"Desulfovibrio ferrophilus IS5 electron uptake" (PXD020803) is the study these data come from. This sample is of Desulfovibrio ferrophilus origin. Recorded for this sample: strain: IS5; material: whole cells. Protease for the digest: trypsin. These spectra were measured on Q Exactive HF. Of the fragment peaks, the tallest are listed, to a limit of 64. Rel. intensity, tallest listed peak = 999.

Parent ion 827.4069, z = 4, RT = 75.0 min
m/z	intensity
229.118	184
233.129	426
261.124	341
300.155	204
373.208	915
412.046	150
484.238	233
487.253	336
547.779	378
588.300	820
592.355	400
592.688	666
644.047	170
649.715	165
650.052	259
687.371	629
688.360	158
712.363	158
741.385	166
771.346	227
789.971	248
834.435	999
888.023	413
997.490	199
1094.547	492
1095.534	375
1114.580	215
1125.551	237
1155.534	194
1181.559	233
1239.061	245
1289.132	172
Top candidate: GLETTLDVVEGMQFDRGYLSPYFVTNPEK picked at isotope +1
Confidence in the match: leaning, 75%
Other candidates: GLETTLDVVEGMQ(deam)FDRGYLSPYFVTNPEK - doubtful, 10%
Source protein: Chaperonin GroEL (groEL, A0A2Z6B343)
Position in protein: 181-209
Assigned peaks (first sequence):
373.208	y3+
487.253	y4+
588.300	y5+
687.371	y6+
834.435	y7+
997.490	y8+
1094.547	y9+
547.779	y9++
300.155	b3+
1114.580	b11+
484.238	b5-H2O+
712.363	b7-H2O+
229.118	int. LD
233.129	int. PY-CO
261.124	int. PY